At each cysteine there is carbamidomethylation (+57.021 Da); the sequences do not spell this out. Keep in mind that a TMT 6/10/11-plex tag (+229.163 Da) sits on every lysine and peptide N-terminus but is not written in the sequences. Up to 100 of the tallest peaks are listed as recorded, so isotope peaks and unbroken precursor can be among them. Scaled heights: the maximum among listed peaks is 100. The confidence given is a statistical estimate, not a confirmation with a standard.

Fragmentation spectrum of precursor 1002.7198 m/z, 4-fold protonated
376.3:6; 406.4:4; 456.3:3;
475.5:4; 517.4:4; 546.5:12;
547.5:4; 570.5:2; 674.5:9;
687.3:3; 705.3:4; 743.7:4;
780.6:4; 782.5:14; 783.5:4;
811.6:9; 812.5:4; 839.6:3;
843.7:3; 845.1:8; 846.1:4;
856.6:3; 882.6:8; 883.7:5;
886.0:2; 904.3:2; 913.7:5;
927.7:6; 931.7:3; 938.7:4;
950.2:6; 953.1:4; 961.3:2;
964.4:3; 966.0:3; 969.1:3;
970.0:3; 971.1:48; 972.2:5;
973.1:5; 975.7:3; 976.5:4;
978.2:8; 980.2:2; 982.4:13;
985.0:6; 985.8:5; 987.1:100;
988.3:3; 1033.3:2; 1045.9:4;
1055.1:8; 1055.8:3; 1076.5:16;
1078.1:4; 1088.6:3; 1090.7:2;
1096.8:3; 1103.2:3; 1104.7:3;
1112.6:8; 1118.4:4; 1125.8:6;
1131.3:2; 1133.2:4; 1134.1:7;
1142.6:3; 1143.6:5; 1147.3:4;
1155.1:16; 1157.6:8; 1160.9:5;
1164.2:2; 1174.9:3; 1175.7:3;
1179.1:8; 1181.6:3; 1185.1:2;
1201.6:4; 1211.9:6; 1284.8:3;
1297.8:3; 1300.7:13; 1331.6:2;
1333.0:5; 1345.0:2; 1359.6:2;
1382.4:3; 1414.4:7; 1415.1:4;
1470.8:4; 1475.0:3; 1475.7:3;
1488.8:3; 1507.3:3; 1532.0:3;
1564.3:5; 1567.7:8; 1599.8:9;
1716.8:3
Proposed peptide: LINPDGSESGCGGWGHM[Oxidation]M[Oxidation]GDEGSAYWIAHQAVK, probability 0.99
Modifications: oxidation on M17 and oxidation on M18 | Theoretical neutral mass: 4006.8442 Da | Explained intensity: 23% | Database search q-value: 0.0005 | From protein: N-acetyl-D-glucosamine kinase (NAGK, Q9UJ70) | Position in protein: 133-165 | Protein's organism: Homo sapiens | Precursor neutral mass: 4006.850 Da | Stretches of unproven order: L1-I2, P4-D5, S7-S9, G10-C11, G12-G15, M17-D20, E21-W26
Assignments: 376.3 is y1 | 475.5 is y2 | 546.5 is y3 | 674.5 is y4 | 811.6 is y5 | 882.6 is y6 | 845.1 is y13++ | 1078.1 is y17++ | 1076.5 is y28+++ | 456.3 is b2 | 570.5 is b3 | 782.5 is b5 | 839.6 is b6 | 1142.6 is b9 | 1359.6 is b11 | 1716.8 is b15 | 1507.3 is b26++ | 1155.1 is b30+++ | 547.5 is y3 iso1 | 783.5 is b5 iso1 | 812.5 is y5 iso1 | 883.7 is y6 iso1

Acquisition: Organism(s): Homo sapiens. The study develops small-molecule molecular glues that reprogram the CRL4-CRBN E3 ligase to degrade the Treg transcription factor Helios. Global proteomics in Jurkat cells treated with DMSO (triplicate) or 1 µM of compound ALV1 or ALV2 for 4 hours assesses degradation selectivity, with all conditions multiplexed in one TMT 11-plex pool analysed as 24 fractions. The sample: run type: fraction series; strain: Jurkat; material: cells; health: T-cell acute lymphoblastic leukemia cell line; time: 4 hours; tmt channels: vehicle (DMSO) x3, ALV1 1 µM, ALV2 1 µM; fraction: 24. The protease here was trypsin. How were the spectra acquired? On Orbitrap Fusion Lumos, using CID. The fragment scans are low resolution (about ±0.5 m/z).